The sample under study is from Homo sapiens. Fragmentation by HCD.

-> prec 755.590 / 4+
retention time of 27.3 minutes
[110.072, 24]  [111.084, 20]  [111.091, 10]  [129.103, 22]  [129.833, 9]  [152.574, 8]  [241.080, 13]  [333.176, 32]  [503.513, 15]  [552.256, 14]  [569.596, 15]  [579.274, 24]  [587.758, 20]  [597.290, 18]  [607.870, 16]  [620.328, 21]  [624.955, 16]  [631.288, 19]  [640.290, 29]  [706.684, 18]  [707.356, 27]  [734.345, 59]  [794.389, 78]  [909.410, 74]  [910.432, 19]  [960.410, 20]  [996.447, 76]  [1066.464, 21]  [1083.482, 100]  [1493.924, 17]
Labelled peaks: imm H at 110.072, y1-H2O at 129.103, b2-H2O at 241.080, y3 at 333.176, b10-H2O^2 at 587.758, b5-H2O at 597.290, y6 at 620.328, y7 at 707.356, b6-H2O at 734.345, y8 at 794.389, y9 at 909.410, y10 at 996.447, y11-NH3 at 1066.464, y11 at 1083.482
Candidates:
1. EEDKIHHSSESKDDQGLSSDSSSSLGEK at M+1, probability 0.90
PTMs: none; Elemental formula: C120H192N36O55; Bonds covered: 7 of 27; Source protein: Intron Large complex component GCFC2 (GCFC2, P16383); Residues: 99-126; Order not fixed by the main ion series: E1-L17, S23-L25, G26-K28